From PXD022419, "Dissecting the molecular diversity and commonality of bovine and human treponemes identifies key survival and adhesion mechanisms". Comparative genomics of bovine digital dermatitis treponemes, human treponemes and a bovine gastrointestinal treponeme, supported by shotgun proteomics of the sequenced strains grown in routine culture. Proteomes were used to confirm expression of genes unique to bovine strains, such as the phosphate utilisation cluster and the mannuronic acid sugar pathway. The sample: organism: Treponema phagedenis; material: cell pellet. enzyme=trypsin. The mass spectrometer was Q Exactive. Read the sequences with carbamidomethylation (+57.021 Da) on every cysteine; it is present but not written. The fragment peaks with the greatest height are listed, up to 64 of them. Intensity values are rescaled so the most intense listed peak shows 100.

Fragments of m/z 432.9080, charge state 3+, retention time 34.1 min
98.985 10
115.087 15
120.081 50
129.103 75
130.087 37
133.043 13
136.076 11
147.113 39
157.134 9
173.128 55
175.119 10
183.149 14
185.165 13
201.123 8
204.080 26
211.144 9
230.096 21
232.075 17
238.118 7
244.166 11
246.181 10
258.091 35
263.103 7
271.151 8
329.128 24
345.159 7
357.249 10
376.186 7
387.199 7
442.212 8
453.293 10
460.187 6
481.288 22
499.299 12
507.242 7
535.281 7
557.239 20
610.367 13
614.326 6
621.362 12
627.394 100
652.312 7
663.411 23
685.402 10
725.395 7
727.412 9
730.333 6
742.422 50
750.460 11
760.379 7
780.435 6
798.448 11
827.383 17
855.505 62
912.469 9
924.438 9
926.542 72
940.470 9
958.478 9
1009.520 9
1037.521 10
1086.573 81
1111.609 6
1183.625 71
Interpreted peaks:
m/z 147.113: y1
m/z 357.249: y3
m/z 627.394: y5
m/z 742.422: y6
m/z 855.505: y7
m/z 926.542: y8
m/z 1086.573: y9
m/z 1183.625: y10
m/z 211.144: b2
m/z 442.212: b4
m/z 940.470: b8
m/z 1037.521: b9
m/z 129.103: y1-H2O
m/z 130.087: y1-NH3
m/z 610.367: y5-NH3
m/z 725.395: y6-NH3
m/z 535.281: y9-NH3++
m/z 652.312: b6-H2O
m/z 183.149: a2
m/z 912.469: a8
m/z 1009.520: a9
m/z 204.080: internal-CA-CO
m/z 230.096: internal-PC-CO
m/z 232.075: internal-CA
m/z 258.091: internal-PC
m/z 271.151: internal-NR
m/z 329.128: internal-PCA
m/z 345.159: internal-CAL
m/z 460.187: internal-CALD
m/z 481.288: internal-NRPL
m/z 557.239: internal-PCALD
m/z 133.043: immonium C(cam)
Likeliest peptide: LPCALDNRPLK - 0.99
Precursor error: +0.1 ppm
Explained intensity: 69%
Residues the ladder does not order: N7-R8